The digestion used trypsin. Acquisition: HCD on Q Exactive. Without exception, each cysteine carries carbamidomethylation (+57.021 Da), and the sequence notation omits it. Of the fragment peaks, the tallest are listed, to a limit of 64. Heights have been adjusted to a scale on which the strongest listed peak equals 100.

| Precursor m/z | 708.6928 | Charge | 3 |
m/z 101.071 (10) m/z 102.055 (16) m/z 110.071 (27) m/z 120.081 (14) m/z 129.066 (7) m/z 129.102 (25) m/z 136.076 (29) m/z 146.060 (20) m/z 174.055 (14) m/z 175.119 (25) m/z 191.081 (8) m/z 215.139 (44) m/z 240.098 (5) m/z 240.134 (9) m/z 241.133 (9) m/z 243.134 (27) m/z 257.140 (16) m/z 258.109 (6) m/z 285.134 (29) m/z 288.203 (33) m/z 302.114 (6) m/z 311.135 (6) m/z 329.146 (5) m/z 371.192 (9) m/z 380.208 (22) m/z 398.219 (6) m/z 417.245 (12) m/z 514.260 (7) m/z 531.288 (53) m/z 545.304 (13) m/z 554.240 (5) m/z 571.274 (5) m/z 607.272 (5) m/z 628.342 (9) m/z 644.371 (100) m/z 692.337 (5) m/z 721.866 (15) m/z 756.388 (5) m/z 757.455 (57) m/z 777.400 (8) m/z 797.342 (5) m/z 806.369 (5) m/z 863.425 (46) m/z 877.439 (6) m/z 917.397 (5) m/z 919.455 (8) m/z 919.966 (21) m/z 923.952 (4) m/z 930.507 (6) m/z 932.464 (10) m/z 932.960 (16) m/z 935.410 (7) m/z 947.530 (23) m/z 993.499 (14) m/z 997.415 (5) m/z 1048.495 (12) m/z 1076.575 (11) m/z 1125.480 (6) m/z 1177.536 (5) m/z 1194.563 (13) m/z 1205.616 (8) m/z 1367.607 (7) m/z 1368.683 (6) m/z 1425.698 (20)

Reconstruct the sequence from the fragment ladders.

Precursor m/z 708.6928 at 3+ works out to 2123.057 Da neutral mass.

y series from the C-terminal end, starting value H2O + H+ (19.018):
y1 175.119: +156.101 = R
y2 288.203: +113.084 = L/I
y3 417.245: +129.042 = E
y4 531.288: +114.043 = N
y5 644.371: +113.083 = L/I
y6 757.455: +113.084 = L/I
y7 947.530: +190.075 = W(+3.99)
y8 1076.575: +129.045 = E
y9 1205.616: +129.041 = E
y10 1368.683: +163.067 = Y
y11 1425.698: +57.015 = G
From the final y ion to the full peptide (MH+): 698.37 = an open gap

Reading the b ions from the N-terminus, with a proton (1.007) as the start:
b2 243.134: +242.127 = a gap that could be E + L/I, or K + N
b3 371.192: +128.058 = Q
b5 571.274: +200.082 = a gap that could be A + E
b7 756.388: +185.114 = a gap that could be G + K
b8 919.455: +163.067 = Y
b9 1048.495: +129.040 = E
b10 1177.536: +129.041 = E
b11 1367.607: +190.071 = W(+3.99)

Between the cleavages of b 571.274 and y 1425.698, by the precursor mass: 128.10 = K

The steps fix <242.127>Q<200.082>KGYEEW(kyn)LLNELR, where a mass stands for residues that they leave open. L stands for leucine or isoleucine, which have the same mass.

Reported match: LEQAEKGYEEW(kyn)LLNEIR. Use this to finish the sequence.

242.127 Da is LE, whose residues add up to 242.127.
200.082 Da is AE, whose residues add up to 200.080.
Its calculated mass is 2123.053 Da, and the precursor gives 2123.057.

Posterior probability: 0.90
Matched peaks:
101.071	Imm-Q
102.055	Imm-E
136.076	Imm-Y
175.119	y1
215.139	a2
240.098	internal EQ-H2O
243.134	b2
257.140	y4-H2O^2
258.109	internal EQ
288.203	y2
311.135	internal EQA-H2O
329.146	internal EQA
371.192	b3
417.245	y3
514.260	y4-NH3
531.288	y4
554.240	b5-NH3
571.274	b5
644.371	y5
756.388	b7
757.455	y6
777.400	y12^2
877.439	y14^2
919.455	b8
930.507	y7-NH3
932.464	y15-H2O^2
932.960	y15-NH3^2
947.530	y7
1048.495	b9
1076.575	y8
1177.536	b10
1205.616	y9
1367.607	b11
1368.683	y10
1425.698	y11